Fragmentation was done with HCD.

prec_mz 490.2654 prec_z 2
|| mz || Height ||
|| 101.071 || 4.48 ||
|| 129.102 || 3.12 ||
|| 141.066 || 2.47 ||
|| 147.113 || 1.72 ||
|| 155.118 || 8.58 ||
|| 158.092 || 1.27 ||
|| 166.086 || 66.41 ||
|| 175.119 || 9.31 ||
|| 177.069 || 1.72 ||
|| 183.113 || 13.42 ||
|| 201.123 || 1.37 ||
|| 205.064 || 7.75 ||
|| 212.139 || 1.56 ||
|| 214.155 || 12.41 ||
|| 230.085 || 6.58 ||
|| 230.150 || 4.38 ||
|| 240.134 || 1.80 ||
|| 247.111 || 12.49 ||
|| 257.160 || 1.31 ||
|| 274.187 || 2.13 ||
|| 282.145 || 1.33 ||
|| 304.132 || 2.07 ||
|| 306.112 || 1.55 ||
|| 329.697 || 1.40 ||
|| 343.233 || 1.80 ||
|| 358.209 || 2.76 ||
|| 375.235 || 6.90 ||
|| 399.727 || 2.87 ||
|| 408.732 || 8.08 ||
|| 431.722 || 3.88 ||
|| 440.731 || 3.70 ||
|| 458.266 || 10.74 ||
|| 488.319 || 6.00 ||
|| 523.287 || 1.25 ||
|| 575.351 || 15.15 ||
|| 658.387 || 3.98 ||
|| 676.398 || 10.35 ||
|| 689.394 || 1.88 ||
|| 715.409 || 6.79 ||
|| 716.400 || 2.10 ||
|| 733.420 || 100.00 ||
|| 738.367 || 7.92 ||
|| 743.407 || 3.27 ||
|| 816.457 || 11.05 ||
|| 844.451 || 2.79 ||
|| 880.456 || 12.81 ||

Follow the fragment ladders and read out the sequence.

Precursor record: m/z 490.2654 | charge 2+ | neutral mass 978.516 Da.

Starting from water plus a proton (19.018), the y series reads from the C-terminus:
y1 175.119: +156.101 = R
y2 274.187: +99.068 = V
y3 375.235: +101.048 = T
y4 488.319: +113.084 = L/I
y5 575.351: +87.032 = S
y6 676.398: +101.047 = T
y7 733.420: +57.022 = G
y8 880.456: +147.036 = M(+15.99)
MH+ minus the last y ion: 99.07 = V

Start at 1.007 (a proton) and follow the b series from the N-terminus:
b2 247.111: +246.104 = a gap that may be M(+15.99) + V (this step gives no order)
b3 304.132: +57.021 = G

Peptide: VM(ox)GTSLTVR | calculated mass: 978.517 Da. The masses do not tell L from I, so that choice is not read from the ladders.

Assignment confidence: firm, 99%
Peak labels: 158.09 is y1-NH3; 175.12 is y1; 177.07 is int(M(ox)G-CO); 183.11 is b2-CH4SO; 201.12 is int(SL); 205.06 is int(M(ox)G); 240.13 is b3-CH4SO; 247.11 is b2; 257.16 is y2-NH3; 274.19 is y2; 304.13 is b3; 306.11 is int(M(ox)GT); 329.70 is y6-H2O++; 358.21 is y3-NH3; 375.24 is y3; 408.73 is y8-CH4SO++; 431.72 is y8-H2O++; 440.73 is y8++; 458.27 is parent-CH4SO++; 488.32 is y4; 575.35 is y5; 658.39 is y6-H2O; 676.40 is y6; 715.41 is y7-H2O; 716.40 is y7-NH3; 733.42 is y7; 816.46 is y8-CH4SO; 880.46 is y8